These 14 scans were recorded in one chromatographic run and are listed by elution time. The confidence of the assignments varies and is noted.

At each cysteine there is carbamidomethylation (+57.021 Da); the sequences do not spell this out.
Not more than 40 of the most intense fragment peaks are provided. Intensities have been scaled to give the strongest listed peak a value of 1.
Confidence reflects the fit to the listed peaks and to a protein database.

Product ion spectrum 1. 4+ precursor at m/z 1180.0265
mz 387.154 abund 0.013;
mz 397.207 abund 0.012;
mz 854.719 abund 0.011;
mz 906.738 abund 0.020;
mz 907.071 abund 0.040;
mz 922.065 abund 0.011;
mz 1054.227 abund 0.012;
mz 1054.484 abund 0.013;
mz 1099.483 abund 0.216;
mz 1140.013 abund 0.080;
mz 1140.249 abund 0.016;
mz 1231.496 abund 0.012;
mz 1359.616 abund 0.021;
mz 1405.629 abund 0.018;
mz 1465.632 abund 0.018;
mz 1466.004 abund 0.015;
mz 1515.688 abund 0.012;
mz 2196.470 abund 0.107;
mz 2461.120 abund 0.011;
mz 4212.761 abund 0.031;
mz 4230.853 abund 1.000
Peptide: unassigned

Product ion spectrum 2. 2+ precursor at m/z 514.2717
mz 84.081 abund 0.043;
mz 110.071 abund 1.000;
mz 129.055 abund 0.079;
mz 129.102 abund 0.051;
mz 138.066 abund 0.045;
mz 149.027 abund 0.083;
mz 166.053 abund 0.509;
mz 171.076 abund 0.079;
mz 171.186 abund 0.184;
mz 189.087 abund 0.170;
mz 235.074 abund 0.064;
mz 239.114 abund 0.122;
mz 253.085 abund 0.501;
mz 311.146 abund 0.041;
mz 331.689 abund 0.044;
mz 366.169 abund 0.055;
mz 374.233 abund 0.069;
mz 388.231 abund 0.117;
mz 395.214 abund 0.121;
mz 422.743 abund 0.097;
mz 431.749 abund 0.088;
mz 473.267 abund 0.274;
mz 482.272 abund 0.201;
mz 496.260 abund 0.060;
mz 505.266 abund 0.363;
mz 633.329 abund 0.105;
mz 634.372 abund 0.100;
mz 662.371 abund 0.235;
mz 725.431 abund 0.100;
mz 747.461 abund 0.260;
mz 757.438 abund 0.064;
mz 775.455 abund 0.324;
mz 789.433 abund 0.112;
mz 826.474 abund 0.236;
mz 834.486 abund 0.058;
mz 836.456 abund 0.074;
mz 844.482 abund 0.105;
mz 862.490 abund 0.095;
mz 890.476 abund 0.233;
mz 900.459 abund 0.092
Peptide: no peptide assigned

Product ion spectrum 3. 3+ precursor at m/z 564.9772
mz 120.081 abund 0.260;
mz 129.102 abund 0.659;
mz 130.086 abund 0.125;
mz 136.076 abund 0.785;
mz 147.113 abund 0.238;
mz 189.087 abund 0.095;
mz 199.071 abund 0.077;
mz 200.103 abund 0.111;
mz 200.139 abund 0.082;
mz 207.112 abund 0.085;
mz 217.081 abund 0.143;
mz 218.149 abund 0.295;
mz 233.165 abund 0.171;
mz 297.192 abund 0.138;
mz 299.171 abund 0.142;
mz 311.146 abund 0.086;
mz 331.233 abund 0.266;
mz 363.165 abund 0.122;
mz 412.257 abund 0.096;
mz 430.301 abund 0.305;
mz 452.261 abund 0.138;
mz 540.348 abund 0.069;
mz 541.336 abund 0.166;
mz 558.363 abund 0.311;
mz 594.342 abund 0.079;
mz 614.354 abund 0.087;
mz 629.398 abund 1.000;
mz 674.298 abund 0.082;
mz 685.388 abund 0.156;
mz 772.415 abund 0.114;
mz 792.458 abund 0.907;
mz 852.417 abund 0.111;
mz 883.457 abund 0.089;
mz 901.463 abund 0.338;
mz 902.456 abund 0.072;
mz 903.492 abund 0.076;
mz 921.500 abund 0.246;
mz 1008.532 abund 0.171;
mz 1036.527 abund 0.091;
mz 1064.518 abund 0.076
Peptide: unknown

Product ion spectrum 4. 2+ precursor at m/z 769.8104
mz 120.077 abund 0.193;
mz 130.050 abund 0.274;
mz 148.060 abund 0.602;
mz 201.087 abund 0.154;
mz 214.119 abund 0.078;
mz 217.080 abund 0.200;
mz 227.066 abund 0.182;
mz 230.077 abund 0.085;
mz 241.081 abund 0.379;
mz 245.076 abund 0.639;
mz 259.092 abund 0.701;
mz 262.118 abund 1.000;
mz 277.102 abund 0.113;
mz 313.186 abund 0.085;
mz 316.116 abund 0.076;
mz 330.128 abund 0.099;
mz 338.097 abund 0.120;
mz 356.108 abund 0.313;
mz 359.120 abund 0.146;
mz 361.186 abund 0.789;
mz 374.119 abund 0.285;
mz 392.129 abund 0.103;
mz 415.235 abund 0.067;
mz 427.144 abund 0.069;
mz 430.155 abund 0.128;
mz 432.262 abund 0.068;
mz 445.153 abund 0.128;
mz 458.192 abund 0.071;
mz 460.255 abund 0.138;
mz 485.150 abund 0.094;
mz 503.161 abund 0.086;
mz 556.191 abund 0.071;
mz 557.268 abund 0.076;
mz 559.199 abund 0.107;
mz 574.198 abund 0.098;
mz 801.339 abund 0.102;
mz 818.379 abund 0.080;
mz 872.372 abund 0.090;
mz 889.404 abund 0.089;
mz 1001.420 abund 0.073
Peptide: none found

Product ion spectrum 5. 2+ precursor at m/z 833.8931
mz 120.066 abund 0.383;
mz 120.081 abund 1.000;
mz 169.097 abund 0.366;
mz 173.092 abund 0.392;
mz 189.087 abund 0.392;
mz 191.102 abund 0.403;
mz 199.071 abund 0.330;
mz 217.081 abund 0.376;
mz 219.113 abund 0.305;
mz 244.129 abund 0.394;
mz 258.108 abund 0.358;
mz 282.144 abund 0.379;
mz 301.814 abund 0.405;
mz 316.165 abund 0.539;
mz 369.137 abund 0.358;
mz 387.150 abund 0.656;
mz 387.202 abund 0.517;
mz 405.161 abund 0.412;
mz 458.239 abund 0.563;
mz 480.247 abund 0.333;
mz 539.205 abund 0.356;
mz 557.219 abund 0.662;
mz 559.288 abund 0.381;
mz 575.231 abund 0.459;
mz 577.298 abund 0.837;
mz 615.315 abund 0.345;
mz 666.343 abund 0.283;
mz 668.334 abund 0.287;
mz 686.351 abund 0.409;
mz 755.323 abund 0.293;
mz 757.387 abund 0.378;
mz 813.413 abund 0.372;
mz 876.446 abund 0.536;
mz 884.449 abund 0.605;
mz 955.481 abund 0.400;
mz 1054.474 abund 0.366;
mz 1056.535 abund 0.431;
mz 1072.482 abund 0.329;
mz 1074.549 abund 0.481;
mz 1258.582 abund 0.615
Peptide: no reliable match

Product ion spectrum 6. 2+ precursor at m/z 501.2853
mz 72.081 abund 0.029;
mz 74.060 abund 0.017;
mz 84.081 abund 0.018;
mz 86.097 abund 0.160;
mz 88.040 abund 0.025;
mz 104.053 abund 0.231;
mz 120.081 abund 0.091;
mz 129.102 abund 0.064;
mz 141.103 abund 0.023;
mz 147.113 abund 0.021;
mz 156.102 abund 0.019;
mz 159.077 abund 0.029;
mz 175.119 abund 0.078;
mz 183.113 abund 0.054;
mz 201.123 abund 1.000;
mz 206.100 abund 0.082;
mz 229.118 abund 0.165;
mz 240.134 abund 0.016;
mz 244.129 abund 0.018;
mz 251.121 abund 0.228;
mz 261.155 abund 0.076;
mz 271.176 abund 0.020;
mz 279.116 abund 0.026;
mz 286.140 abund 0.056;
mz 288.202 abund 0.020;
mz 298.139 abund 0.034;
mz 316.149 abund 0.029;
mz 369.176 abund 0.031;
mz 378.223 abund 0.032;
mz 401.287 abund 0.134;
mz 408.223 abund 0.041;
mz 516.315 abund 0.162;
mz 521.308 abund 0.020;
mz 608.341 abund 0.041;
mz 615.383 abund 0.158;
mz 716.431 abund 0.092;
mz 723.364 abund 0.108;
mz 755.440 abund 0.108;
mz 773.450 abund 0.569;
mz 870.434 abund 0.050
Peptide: SIEGIVDIR
Est. probability: 0.60
Fragment ions:
b2+	201.12
L/I immonium	86.10
y5+	615.38
y1+	175.12
b2-H2O+	183.11
b4-H2O+	369.18
V immonium	72.08
D immonium	88.04
y2+	288.20
y2-NH3+	271.18
Another precursor seems to contribute: MFDSLFNK/2 at m/z 501.24, with y1+ 147.11, y2+ 261.16, b2+ 279.12, y3+ 408.22, y4+ 521.31, y5+ 608.34, y6+ 723.36, y7+ 870.43

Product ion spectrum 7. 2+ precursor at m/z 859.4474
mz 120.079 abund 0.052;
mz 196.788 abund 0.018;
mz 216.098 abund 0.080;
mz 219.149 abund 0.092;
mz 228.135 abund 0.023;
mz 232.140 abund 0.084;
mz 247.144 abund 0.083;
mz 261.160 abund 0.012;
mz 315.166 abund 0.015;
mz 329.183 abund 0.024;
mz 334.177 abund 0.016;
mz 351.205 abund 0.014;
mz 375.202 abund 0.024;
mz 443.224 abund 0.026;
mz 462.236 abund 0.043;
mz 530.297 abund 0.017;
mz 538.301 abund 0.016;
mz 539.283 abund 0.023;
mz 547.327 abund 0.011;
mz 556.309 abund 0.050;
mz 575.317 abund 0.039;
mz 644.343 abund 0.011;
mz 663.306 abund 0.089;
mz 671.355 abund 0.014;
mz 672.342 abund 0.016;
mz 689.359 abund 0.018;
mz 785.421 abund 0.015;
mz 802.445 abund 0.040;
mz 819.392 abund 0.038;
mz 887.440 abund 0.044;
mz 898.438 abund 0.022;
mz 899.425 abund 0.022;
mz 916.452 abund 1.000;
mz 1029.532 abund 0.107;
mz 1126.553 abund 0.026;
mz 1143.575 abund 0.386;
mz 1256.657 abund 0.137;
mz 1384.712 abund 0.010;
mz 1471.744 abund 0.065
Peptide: unidentified

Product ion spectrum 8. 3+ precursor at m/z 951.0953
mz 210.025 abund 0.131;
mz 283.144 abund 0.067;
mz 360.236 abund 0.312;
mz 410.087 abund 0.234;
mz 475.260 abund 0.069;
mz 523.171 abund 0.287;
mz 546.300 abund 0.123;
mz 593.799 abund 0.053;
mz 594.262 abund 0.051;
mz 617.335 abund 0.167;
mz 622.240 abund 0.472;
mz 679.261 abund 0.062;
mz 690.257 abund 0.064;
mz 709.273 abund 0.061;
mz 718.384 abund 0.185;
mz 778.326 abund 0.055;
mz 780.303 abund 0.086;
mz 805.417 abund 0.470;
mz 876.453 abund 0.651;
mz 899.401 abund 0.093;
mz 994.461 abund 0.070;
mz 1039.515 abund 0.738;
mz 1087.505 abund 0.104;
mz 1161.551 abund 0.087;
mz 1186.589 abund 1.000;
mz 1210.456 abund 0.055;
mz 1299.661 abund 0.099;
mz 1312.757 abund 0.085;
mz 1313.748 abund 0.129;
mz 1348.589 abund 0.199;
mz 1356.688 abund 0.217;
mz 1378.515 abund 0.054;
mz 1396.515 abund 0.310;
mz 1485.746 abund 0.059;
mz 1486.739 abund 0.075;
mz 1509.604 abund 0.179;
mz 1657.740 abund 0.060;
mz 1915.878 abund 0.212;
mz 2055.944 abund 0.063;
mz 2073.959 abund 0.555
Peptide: unknown

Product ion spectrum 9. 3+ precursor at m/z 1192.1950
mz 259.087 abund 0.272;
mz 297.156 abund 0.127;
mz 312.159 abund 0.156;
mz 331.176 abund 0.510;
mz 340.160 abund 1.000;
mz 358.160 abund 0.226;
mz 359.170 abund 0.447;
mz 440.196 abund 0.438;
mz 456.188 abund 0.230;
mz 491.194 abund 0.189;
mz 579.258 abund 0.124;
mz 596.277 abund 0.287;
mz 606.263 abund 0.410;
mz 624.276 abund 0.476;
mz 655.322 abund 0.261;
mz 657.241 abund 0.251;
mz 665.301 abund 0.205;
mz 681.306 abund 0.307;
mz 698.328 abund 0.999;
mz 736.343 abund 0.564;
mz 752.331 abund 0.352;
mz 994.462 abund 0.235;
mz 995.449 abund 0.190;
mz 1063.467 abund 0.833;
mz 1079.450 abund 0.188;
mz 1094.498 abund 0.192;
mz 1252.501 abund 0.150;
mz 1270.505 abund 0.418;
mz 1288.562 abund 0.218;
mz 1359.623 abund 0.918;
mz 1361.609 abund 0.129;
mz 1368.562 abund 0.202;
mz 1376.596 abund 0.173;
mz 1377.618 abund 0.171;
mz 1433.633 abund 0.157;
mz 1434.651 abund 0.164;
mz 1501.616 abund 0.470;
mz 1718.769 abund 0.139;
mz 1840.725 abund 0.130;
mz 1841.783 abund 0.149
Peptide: unknown

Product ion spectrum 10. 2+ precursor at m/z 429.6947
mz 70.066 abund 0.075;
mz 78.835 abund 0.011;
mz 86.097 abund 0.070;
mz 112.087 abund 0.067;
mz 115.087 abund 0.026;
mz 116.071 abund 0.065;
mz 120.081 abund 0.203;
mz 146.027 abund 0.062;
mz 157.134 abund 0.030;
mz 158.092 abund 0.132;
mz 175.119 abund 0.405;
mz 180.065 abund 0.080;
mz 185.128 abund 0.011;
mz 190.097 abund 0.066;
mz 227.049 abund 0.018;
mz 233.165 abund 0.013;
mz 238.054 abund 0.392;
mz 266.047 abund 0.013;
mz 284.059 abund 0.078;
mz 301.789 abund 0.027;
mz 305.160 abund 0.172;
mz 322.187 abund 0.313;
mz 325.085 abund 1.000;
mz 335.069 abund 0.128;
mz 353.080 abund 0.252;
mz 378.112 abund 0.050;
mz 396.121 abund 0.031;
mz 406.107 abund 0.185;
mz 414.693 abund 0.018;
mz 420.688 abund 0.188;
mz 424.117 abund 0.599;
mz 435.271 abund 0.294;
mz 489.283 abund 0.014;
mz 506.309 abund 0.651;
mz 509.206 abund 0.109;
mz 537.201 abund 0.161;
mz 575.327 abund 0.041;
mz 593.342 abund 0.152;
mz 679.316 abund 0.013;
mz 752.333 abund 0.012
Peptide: no confident match

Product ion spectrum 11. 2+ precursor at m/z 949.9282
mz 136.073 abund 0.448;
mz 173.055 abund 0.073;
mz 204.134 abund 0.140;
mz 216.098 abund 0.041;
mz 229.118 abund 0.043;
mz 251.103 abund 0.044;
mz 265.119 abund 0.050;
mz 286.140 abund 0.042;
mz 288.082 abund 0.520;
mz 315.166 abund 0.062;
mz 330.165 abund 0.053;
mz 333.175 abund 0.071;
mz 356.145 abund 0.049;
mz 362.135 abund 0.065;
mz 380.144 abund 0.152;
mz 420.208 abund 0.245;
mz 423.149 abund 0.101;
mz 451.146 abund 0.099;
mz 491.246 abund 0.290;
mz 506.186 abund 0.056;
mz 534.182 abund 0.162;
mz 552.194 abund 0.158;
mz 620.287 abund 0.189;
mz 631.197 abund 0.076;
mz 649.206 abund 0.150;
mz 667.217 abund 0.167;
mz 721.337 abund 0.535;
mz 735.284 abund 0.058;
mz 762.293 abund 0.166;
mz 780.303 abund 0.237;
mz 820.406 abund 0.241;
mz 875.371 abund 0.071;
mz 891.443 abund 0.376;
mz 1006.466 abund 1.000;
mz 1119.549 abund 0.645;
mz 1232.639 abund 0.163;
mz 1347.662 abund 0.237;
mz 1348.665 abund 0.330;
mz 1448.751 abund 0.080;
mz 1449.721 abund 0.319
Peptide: no reliable match

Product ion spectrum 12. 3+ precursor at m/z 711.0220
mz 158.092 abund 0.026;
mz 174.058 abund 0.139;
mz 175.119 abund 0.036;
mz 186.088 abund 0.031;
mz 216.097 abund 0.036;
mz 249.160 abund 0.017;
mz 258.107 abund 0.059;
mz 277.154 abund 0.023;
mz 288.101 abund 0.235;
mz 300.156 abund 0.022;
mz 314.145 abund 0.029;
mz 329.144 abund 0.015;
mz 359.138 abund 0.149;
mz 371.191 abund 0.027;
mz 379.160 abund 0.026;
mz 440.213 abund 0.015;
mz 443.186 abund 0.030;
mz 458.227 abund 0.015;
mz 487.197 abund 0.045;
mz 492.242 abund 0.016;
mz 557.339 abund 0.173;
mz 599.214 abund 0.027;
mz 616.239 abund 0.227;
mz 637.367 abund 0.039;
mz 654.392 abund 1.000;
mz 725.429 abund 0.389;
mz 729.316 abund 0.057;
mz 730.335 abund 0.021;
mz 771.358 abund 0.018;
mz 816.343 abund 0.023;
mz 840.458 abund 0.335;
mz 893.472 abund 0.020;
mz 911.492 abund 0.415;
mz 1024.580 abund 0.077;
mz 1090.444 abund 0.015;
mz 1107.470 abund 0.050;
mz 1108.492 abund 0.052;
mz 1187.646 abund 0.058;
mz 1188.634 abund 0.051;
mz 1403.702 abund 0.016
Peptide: no confident match

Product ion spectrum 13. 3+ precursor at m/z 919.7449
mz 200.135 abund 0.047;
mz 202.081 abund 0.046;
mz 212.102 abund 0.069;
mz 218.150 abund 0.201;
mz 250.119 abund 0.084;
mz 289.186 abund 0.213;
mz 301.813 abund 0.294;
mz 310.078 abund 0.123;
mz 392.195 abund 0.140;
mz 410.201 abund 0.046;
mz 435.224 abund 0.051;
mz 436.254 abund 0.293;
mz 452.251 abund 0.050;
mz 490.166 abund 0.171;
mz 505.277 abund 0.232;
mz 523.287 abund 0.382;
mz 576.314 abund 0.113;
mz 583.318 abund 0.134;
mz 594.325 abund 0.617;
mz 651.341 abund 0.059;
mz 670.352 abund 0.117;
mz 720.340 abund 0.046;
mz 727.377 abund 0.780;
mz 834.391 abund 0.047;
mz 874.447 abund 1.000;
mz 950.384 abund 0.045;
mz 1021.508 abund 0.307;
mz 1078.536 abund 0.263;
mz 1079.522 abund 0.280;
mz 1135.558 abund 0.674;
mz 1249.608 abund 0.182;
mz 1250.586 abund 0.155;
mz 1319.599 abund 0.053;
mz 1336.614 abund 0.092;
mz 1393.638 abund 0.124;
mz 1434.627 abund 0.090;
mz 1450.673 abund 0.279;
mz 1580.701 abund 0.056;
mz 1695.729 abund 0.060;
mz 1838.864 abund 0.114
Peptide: no reliable match

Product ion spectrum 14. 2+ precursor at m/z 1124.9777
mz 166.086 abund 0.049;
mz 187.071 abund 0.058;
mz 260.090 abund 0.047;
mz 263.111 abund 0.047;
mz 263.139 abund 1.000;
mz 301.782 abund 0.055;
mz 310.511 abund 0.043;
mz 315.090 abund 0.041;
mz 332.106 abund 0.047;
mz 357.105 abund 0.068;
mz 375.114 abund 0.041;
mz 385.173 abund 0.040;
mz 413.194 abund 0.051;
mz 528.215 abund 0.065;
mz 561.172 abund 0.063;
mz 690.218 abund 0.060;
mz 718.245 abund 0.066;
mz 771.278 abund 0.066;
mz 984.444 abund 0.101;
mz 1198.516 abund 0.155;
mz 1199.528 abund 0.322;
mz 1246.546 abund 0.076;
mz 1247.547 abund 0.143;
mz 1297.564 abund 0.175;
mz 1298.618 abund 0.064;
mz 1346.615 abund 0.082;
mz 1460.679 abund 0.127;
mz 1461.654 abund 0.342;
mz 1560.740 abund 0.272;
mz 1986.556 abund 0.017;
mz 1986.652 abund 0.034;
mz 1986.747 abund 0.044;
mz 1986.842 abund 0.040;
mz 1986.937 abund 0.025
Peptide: VYSDGEDRTTLYEEDDDAR
Est. probability: 0.30
Fragment ions:
b2+	263.14
b17-NH3+	1986.75
y17+	1986.84

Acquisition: Sample: Sordaria macrospora. Sample conditions: strain: R19027 (wild type); genotype: wild type; genome: PRJNA391581; material: mycelium; time: 7 days; medium: BMM liquid medium; method: trypsin digestion, pH 8. enzyme=trypsin.